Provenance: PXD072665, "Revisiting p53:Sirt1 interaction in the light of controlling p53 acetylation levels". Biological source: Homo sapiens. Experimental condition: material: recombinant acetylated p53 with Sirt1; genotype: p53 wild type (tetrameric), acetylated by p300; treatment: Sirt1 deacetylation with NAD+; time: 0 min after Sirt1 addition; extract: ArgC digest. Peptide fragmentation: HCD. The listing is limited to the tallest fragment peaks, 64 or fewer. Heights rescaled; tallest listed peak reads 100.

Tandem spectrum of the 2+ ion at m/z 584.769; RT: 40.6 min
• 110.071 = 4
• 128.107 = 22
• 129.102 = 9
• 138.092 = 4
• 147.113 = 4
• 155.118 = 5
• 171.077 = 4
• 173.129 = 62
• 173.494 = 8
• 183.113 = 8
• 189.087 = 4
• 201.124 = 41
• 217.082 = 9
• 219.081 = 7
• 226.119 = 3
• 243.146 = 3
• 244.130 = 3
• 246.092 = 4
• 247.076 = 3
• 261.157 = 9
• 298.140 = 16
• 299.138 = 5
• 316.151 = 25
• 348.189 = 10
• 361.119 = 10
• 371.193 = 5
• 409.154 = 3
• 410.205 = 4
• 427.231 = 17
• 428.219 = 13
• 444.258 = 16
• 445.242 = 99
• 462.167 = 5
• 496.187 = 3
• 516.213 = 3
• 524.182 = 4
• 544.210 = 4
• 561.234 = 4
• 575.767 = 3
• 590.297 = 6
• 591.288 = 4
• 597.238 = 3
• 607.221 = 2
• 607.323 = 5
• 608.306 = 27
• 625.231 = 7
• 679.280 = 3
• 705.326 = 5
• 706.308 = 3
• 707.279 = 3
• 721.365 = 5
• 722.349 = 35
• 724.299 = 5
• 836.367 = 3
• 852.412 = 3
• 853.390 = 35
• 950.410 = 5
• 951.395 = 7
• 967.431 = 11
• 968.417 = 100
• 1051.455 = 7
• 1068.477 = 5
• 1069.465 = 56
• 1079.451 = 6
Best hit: VTDMNYPSNK
Confidence in the match: 99%
Modifications: none
Calculated monoisotopic mass: 1167.5230 Da
Explained intensity: 83%
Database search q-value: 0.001
From protein: NAD-dependent protein deacetylase sirtuin-1 (SIRT1, Q96EB6)
Peptide ends: one end was not made by the enzyme
Assignments: 129.102 -> y1-H2O, 147.113 -> y1, 173.129 -> a2, 183.113 -> b2-H2O, 189.087 -> internal TD-CO, 201.124 -> b2, 217.082 -> internal TD, 219.081 -> internal DM-CO, 243.146 -> y2-H2O, 244.130 -> y2-NH3, 246.092 -> internal MN, 247.076 -> internal DM, 261.157 -> y2, 298.140 -> b3-H2O, 299.138 -> internal PSN, 316.151 -> b3, 348.189 -> y3, 361.119 -> internal DMN, 409.154 -> internal MNY, 427.231 -> y4-H2O, 428.219 -> y4-NH3, 445.242 -> y4, 462.167 -> internal TDMN, 524.182 -> internal DMNY, 544.210 -> b5-NH3, 561.234 -> b5, 575.767 -> parent-H2O(2+), 590.297 -> y5-H2O, 608.306 -> y5, 705.326 -> y6-NH3, 707.279 -> b6-NH3, 722.349 -> y6, 724.299 -> b6, 836.367 -> y7-NH3, 853.390 -> y7, 950.410 -> y8-H2O, 951.395 -> y8-NH3, 968.417 -> y8, 1051.455 -> y9-H2O, 1069.465 -> y9